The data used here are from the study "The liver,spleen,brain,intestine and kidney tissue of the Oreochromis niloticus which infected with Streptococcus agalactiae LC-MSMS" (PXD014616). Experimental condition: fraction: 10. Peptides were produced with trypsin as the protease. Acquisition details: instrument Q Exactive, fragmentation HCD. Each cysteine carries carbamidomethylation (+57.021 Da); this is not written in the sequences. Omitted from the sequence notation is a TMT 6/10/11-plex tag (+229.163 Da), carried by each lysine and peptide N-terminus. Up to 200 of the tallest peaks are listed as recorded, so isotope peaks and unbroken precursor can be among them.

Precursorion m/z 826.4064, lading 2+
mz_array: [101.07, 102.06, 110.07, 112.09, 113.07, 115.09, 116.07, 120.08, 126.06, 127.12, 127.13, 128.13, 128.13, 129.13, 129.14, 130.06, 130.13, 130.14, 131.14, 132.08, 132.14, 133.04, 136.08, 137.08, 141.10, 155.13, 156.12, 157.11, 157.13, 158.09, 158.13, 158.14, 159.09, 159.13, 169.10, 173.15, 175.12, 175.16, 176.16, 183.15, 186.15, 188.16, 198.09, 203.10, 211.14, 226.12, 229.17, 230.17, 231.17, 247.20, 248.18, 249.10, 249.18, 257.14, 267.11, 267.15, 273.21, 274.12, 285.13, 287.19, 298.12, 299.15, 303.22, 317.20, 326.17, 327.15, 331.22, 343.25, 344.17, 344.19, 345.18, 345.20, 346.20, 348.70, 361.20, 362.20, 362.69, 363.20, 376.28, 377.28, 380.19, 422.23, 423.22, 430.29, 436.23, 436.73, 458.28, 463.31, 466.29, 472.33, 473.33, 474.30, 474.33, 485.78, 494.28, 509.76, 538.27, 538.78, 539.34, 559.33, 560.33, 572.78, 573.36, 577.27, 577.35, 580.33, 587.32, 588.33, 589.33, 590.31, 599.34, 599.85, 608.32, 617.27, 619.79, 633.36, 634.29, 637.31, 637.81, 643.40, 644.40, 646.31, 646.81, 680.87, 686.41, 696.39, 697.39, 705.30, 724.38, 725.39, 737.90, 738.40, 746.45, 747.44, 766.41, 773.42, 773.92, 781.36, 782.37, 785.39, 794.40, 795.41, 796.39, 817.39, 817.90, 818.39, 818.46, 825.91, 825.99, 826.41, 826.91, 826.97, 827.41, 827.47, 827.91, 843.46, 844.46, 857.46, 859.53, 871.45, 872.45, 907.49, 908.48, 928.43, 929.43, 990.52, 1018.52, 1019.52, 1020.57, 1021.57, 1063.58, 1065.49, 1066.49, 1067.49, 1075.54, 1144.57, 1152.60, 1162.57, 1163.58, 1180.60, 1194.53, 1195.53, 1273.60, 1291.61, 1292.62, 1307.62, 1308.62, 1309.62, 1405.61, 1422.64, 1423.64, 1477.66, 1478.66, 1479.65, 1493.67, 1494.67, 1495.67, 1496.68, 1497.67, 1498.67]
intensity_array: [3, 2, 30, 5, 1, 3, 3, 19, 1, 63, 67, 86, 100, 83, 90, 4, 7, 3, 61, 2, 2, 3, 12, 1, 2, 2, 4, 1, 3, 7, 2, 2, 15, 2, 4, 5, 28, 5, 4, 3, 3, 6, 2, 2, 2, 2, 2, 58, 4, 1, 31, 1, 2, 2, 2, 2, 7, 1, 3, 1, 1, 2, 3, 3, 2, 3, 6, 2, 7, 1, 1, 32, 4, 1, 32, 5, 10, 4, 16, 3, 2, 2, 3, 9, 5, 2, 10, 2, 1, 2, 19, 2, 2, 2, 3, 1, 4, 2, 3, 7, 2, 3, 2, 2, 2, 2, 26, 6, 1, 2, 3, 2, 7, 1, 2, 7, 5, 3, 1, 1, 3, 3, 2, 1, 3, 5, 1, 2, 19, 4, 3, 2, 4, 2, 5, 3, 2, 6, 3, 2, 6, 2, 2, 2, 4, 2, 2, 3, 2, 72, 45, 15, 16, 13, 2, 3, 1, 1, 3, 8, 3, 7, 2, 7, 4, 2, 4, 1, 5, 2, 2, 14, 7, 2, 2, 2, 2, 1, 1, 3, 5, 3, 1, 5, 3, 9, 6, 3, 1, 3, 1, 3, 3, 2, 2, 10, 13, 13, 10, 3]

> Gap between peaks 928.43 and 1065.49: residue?
Gap of 137.06 observed, consistent with residue mass 137.06 for histidine (H).

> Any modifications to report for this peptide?
Modifications to report: none.

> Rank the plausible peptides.
DLEHFFGSEWR
Assignment confidence: 0.99

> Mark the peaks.
tag reporter = 128.13; tag reporter = 129.14; tag reporter = 128.13; tag reporter = 129.13; precursor^2 = 826.41; tag reporter = 127.13; tag reporter = 127.12; tag reporter = 131.14; whole tag = 230.17; precursor^2 iso1 = 826.91; y2 = 361.20; b1 = 345.20; imm. H = 110.07; y1 = 175.12; b3 = 587.32; b4 = 724.38; imm. F = 120.08; precursor^2 iso2 = 827.41; imm. W = 159.09; y8 = 1065.49; b2 = 458.28; y10 = 1307.62; a2 = 430.29; b5 = 871.45; y7 = 928.43; tag reporter = 130.13; a3 = 559.33; y2-NH3 = 344.17; y1-NH3 = 158.09; y8 iso1 = 1066.49; y6 = 781.36; b3 iso1 = 588.33; y10 iso1 = 1308.62; a4 = 696.39; y5 = 634.29; b9 = 1291.61; b5^2 = 436.23; y9 = 1194.53; y2 iso1 = 362.20; imm. R-NH3 = 112.09; y7 iso1 = 929.43; whole tag iso1 = 231.17; b4 iso1 = 725.39; b6 = 1018.52; precursor-NH3^2 = 817.90; b7^2 = 538.27; b1 iso1 = 346.20; a5 = 843.46; int. HF = 285.13; tag reporter = 130.14; y6 iso1 = 782.37; b9^2 = 646.31; b5 iso1 = 872.45; b8-H2O^2 = 572.78; y10 iso2 = 1309.62; y9 iso1 = 1195.53; b9 iso1 = 1292.62; a1 = 317.20; b9-H2O^2 = 637.31; precursor-H2O^2 = 817.39; a3 iso1 = 560.33; imm. E = 102.06; b8-H2O = 1144.57; int. HF-CO = 257.14; int. EH = 267.11; b7 = 1075.54; b5^2 iso1 = 436.73; precursor^2 iso3 = 827.91; y4 = 577.27; a6 = 990.52; y8 iso2 = 1067.49; b9^2 iso1 = 646.81; tag reporter iso1 = 132.14; int. LEH = 380.19; b7^2 iso1 = 538.78; b8 = 1162.57; a4 iso1 = 697.39; b6^2 = 509.76; b3 iso2 = 589.33; y1-H2O = 157.11; int. EH-H2O = 249.10; a5 iso1 = 844.46; y5-NH3 = 617.27; b9-H2O^2 iso1 = 637.81; b9-H2O = 1273.60; b6 iso1 = 1019.52; b8 iso1 = 1163.58; y2-NH3 iso1 = 345.18
Apparently also in the isolation window: TYNWLLCPK, charge 2, m/z 826.97; its peaks: y1 = 376.28; y2 = 473.33; b2 = 494.28; b3 = 608.32; y3 = 633.36; y4 = 746.45; b4 = 794.40; y5 = 859.53; b5 = 907.49; b6 = 1020.57; b7 = 1180.60